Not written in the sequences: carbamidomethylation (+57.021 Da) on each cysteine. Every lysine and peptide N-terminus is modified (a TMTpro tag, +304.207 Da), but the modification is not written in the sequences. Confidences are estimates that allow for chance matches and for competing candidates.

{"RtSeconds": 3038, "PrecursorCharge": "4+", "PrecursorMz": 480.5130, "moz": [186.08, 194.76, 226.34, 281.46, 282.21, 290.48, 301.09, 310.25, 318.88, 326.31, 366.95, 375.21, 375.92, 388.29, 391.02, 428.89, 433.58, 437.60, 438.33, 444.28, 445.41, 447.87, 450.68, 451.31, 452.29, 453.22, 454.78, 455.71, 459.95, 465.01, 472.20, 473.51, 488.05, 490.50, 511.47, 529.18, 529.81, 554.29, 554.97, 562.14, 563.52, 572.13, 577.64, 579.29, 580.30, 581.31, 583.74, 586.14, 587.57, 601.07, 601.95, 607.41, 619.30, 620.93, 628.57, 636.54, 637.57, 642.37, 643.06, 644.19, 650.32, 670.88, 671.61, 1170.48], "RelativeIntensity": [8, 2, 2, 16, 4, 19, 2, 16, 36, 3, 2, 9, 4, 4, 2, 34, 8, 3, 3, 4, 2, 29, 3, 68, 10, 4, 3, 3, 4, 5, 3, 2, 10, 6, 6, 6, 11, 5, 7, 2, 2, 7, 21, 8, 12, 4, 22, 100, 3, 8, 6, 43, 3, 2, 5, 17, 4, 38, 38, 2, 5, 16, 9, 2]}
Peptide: CRQIYEEANK
Confidence: high
Theoretical neutral mass: 1918.0228 Da
Matched intensity: 46%
Cleavages seen: 5 of 9
Observed mass: 1918.023 Da
Order taken from the database: C1-Q3, A8-N9
Fragment ions: 226.34 y1++; 318.88 y3++; 375.21 b3++; 447.87 y5++; 451.31 y1; 452.29 y1 13C; 529.18 y6++; 577.64 b6++ or y7-NH3++; 586.14 y7++; 619.30 y3-NH3; 636.54 y3; 637.57 y3 13C; 642.37 b7++

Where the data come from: The sample comes from Mus musculus. Conditions of this sample: material: retina; mixed conditions: nine mouse strains at 4, 12 and 18 months, both sexes, plus pooled carrier channel. Protease used: trypsin. Instrument: Orbitrap Eclipse, CID. Fragments were measured at unit resolution, so match them within 0.5 m/z.